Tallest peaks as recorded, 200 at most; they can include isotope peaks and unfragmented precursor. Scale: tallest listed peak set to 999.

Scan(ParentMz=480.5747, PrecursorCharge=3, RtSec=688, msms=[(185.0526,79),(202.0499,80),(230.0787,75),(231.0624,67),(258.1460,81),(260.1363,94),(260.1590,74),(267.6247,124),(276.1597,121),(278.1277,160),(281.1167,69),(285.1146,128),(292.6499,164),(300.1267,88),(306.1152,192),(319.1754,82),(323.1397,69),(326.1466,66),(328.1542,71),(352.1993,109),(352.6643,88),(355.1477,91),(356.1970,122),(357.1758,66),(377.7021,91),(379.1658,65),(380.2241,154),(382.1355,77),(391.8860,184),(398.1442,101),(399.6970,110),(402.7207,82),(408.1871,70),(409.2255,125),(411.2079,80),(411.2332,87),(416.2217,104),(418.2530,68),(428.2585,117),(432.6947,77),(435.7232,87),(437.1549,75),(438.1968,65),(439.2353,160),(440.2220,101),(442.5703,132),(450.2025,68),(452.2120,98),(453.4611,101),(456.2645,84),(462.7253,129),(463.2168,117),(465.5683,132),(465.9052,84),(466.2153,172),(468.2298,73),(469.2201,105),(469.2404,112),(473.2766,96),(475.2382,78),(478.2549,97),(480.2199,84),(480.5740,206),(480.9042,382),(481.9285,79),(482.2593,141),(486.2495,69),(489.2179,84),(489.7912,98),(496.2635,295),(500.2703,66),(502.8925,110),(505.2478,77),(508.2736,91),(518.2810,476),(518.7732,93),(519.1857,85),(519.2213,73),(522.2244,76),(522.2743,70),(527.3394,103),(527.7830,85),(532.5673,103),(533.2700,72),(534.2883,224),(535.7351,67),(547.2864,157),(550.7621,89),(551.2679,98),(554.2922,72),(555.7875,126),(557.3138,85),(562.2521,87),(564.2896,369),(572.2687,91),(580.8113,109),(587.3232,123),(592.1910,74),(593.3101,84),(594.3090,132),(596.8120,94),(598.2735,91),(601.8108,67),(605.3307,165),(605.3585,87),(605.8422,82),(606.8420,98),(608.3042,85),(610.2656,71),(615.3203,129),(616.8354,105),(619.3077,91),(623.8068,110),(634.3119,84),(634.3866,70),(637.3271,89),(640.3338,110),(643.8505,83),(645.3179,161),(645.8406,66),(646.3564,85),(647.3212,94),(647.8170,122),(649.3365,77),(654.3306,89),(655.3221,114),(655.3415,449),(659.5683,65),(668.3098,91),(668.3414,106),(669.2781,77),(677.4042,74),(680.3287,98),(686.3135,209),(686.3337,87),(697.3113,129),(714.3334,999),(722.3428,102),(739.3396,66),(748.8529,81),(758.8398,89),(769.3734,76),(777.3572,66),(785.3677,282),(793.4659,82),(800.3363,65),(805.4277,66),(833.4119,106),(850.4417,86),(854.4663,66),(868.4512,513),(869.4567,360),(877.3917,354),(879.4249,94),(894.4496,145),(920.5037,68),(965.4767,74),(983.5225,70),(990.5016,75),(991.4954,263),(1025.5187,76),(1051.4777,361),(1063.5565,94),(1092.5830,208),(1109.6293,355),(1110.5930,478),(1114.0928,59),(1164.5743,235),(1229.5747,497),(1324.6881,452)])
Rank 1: DDVGK(+57.02)NVHELEK (0.70)
Observed mass: 1438.702 Da
Peaks accounted for:
| m/z | ion |
|---|---|
| 276.1597 | y2 |
| 518.2810 | y4 |
| 655.3415 | y5 |
| 377.7021 | y6++ |
| 868.4512 | y7 |
| 1110.5930 | y9 |
| 605.3307 | y10++ |
| 1324.6881 | y11 |
| 231.0624 | b2 |
| 572.2687 | b5 |
| 686.3135 | b6 |
| 785.3677 | b7 |
| 1051.4777 | b9 |
| 1164.5743 | b10 |
| 258.1460 | y2-H2O |
| 500.2703 | y4-H2O |
| 637.3271 | y5-H2O |
| 319.1754 | y5-H2O++ |
| 850.4417 | y7-H2O |
| 518.7732 | y8-NH3++ |
| 1092.5830 | y9-H2O |
| 547.2864 | y9-NH3++ |
| 596.8120 | y10-NH3++ |
| 654.3306 | y11-NH3++ |
| 278.1277 | b5-NH3++ |
| 668.3098 | b6-H2O |
| 669.2781 | b6-NH3 |
| 480.5740 | precursor+++ |
| 480.2199 | NVHE internal |
| 869.4567 | y7 13C |

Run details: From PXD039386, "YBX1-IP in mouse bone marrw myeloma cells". Species: Mus musculus. Conditions of this sample: material: bone marrow myeloma cells; treatment: immunoprecipitation with anti-YBX1 antibody; extract: YBX1 immunoprecipitate, in-gel trypsin digest. Protease for the digest: trypsin. Precursors were fragmented using CID; instrument: Q Exactive HF.